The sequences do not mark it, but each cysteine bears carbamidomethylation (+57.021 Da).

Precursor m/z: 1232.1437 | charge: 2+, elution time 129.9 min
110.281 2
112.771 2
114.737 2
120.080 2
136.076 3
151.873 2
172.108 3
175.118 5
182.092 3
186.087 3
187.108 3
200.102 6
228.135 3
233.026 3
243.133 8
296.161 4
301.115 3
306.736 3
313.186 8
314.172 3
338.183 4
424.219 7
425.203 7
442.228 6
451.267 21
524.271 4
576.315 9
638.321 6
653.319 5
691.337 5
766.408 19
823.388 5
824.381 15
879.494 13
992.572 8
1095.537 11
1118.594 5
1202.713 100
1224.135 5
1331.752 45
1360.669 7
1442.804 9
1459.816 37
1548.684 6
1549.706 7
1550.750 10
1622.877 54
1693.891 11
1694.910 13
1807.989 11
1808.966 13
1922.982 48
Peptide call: QALEVDNAYQEPLLILSDLYR (prob. 0.99)
Modifications: none
Precursor error: +1.4 ppm
Matched intensity: 79%
Bond coverage: 16 of 20
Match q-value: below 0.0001
Neutral mass: 2462.273 Da
Residues the ladder does not order: Q1-A2, D6-N7, P12-L13, S17-D18
Ions assigned:
110.281 2 ?
112.771 2 ?
114.737 2 ?
120.080 2 ?
136.076 3 imm Y
151.873 2 ?
172.108 3 a2+
175.118 5 y1+
182.092 3 b2-H2O+
186.087 3 int(NA)
187.108 3 ?
200.102 6 b2+
228.135 3 ?
233.026 3 ?
243.133 8 int(LE)
296.161 4 b3-NH3+
301.115 3 int(DNA)
306.736 3 ?
313.186 8 b3+
314.172 3 int(ALE)
338.183 4 y2+
424.219 7 b4-H2O+
425.203 7 b4-NH3+
442.228 6 b4+
451.267 21 y3+
524.271 4 b5-NH3+
576.315 9 ?
638.321 6 b6-H2O+
653.319 5 y5+
691.337 5 ?
766.408 19 y6+
823.388 5 b8-H2O+
824.381 15 b8-NH3+
879.494 13 y7+
992.572 8 y8+
1095.537 11 ?
1118.594 5 ?
1202.713 100 y10+
1224.135 5 ?
1331.752 45 y11+
1360.669 7 ?
1442.804 9 y12-NH3+
1459.816 37 y12+
1548.684 6 ?
1549.706 7 ?
1550.750 10 ?
1622.877 54 y13+
1693.891 11 y14+
1694.910 13 ?
1807.989 11 ?
1808.966 13 ?
1922.982 48 y16+

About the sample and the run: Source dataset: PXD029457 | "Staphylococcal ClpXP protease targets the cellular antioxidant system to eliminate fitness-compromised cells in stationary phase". Biological source: Staphylococcus aureus. Protein digestion was performed with trypsin. Instrument for these spectra: Orbitrap Fusion Lumos.